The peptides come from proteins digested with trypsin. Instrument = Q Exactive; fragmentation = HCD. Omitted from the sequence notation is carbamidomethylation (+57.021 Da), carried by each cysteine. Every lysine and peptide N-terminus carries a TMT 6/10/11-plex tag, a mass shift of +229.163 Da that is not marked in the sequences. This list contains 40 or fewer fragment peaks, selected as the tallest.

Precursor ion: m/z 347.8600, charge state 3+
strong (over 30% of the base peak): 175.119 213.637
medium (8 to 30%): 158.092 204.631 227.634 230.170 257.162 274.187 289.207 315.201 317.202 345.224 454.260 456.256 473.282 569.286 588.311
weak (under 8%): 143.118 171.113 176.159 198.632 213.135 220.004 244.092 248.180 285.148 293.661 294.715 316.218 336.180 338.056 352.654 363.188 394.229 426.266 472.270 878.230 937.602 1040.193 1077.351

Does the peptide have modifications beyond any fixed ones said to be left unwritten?
No, there is none to report.

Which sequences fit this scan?
SHDQAVR, almost certain, 99%

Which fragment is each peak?
y(1) (175.12) | y(2) (274.19) | y(3) (345.22) | y(4) (473.28) | y(5) (588.31) | y(6) 2+ (363.19) | b(1) (317.20) | b(2) (454.26) | b(2) 2+ (227.63) | b(3) (569.29) | b(3) 2+ (285.15) | y(1)-NH3 (158.09) | y(2)-NH3 (257.16) | y(4)-NH3 (456.26) | a(1) (289.21) | a(2) (426.27) | int AV-CO (143.12) | int AV (171.11) | int DQ (244.09) | tag ion (230.17)

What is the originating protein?
Leukotriene A-4 hydrolase (LTA4H, P09960), residues 581 to 587.

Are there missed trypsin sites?
None.

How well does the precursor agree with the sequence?
The theoretical value, m/z 347.8595, yields a relative error of +1.5 ppm.

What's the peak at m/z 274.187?
The ion y(2) gives the peak at m/z 274.187; it corresponds to the last 2 residues (VR), charge 1+.